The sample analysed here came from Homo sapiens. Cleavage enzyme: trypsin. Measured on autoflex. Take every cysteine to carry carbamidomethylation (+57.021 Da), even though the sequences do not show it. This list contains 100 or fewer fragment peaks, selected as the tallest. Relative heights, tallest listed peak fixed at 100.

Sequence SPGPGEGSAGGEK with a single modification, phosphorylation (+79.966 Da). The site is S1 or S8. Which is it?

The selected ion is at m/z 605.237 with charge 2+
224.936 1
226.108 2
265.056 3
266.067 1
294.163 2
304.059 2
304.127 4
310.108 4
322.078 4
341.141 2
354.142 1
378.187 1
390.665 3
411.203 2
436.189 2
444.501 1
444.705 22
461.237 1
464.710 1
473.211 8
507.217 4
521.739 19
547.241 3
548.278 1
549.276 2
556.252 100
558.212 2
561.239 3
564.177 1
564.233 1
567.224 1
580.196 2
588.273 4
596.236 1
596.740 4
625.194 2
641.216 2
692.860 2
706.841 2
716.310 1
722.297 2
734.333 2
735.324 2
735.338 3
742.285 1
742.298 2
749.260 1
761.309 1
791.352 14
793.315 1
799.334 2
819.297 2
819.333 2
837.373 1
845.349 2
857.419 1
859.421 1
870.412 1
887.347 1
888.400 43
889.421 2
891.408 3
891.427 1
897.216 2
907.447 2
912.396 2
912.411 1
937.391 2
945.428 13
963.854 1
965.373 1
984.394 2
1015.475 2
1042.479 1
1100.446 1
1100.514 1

Modified at S1: S[Phospho]PGPGEGSAGGEK. Take y10++ at 444.705, y12++ at 521.739 and y10 at 888.400: this evidence fits S1 and not S8.

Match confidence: 0.99
Annotation: 556.252 (p-H3PO4++), 888.400 (y10), 444.705 (y10++), 521.739 (y12++), 791.352 (y9), 945.428 (y11), 473.211 (y11++), 596.740 (p-NH3++), 507.217 (b6-H3PO4), 322.078 (b3), 588.273 (y7-NH3), 265.056 (b2), 722.297 (b9-H3PO4), 734.333 (y8), 436.189 (y10-NH3++), 461.237 (y5), 749.260 (b8), 870.412 (y10-H2O), 564.233 (b7-H3PO4), 596.236 (p-H2O++), 716.310 (y8-H2O), 1042.479 (y12), 464.710 (y11-NH3++)